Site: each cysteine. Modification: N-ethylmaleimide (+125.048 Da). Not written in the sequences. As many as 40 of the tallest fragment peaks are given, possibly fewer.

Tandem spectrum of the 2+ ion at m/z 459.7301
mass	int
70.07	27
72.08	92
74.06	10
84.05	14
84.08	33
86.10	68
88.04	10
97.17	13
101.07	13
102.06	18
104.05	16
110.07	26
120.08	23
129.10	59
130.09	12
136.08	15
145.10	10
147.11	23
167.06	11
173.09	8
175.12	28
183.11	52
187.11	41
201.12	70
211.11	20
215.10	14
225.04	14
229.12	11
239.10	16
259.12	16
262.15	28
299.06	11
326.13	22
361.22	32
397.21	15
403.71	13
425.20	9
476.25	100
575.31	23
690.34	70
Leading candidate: EVDVDVSR, 99%
Modifications: none
Chemical formula: C37H63N11O16
Matched intensity: 54%
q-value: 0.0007
Source protein: beta-mannosidase (beta-Man, Q9VMY5)
Neutral mass: 917.446 Da
Order not fixed by the main ion series: E1-V2
Fragment ions:
y1 +R 175.12
y2 +S 262.15
y3 +V 361.22
y4 +D 476.25
y5 +V 575.31
y6 +D 690.34
b2 +EV 229.12
b2-H2O 211.11
b3-H2O 326.13
b4-H2O 425.20
a1 102.06
a2 201.12
internal-VS 187.11
internal-VD 215.10
immonium V 72.08
immonium E-H2O 84.05
immonium D 88.04

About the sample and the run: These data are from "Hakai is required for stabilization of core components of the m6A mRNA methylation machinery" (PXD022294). Taxon: Drosophila melanogaster. Digestion of the proteins employed trypsin. MS instrument: Q Exactive Plus | fragmentation: HCD.